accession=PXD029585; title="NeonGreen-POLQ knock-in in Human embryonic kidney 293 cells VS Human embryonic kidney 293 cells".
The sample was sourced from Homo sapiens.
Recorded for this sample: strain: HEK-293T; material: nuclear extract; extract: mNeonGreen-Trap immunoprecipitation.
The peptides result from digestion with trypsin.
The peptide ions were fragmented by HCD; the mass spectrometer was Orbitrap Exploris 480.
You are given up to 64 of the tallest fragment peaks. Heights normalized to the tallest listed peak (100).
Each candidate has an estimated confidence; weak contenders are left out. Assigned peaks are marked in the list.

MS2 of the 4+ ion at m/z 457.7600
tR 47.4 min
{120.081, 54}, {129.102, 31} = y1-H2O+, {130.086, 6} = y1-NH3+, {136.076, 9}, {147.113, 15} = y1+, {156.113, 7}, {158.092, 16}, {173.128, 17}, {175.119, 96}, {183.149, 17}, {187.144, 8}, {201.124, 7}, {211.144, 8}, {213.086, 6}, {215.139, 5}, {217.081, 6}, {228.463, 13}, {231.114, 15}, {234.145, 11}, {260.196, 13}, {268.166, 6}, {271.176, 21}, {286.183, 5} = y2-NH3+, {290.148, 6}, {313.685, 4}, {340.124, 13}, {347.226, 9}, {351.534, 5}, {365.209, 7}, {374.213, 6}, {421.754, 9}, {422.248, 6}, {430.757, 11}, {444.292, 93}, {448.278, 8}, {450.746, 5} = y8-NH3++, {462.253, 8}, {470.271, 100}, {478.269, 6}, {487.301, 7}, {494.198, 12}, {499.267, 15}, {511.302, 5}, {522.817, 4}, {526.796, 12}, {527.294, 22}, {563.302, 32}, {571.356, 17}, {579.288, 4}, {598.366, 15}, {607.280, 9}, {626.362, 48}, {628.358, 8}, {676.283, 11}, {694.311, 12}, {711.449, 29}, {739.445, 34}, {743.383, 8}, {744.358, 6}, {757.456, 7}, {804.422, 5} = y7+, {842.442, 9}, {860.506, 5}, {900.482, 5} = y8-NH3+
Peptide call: VQEAILKELGSEEVRK [0.60]
Another precursor seems to contribute: SDHPGISITDLSK [z=3] - y2+ 234.145, b3+ 340.124, y3+ 347.226, y4+ 462.253, b5+ 494.198, y5+ 563.302, b6+ 607.280, b7+ 694.311